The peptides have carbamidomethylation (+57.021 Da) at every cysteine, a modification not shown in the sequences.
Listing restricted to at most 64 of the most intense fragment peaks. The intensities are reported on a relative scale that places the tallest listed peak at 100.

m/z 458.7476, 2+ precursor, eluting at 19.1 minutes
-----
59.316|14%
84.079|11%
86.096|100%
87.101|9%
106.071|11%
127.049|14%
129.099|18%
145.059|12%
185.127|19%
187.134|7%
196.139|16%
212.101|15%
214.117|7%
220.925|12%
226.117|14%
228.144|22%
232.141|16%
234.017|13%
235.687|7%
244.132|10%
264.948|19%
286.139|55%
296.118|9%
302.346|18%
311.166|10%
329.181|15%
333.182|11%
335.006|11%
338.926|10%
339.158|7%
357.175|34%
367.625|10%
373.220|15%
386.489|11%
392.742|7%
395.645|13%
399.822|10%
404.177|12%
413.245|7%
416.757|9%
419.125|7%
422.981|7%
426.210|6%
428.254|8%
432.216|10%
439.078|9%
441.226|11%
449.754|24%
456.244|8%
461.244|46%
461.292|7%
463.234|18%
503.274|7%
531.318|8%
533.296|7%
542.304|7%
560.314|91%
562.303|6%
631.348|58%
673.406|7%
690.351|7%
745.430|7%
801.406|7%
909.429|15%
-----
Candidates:
#1 GDLAVQTGR (confidence 99%)
Modifications: none | Chemical formula: C37H65N13O14 | Monoisotopic mass: 915.4774 Da | Intensity explained: 46% | Bonds covered: 4 of 8 | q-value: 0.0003 | Measured neutral mass: 915.481 Da | Order not fixed by the main ion series: G1-L3, Q6-T7, G8-R9
What each peak is:
- 86.096: immonium L/I
- 560.314: y5
- 631.348: y6
- 286.139: b3
- 461.244: y4
- 357.175: b4
- 185.127: internal LA
- 232.141: y2
- 329.181: a4
- 145.059: a2
- 87.101: immonium L/I 13C
- 456.244: b5
- 542.304: y5-18

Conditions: Sample organism: Morus alba. Experimental condition: material: suspension culture cells; extract: total protein, phenol extraction, tryptic digest. Enzymatic digestion was performed using trypsin. Spectra were acquired by CID fragmentation; the instrument was 6550 iFunnel Q-TOF LC/MS.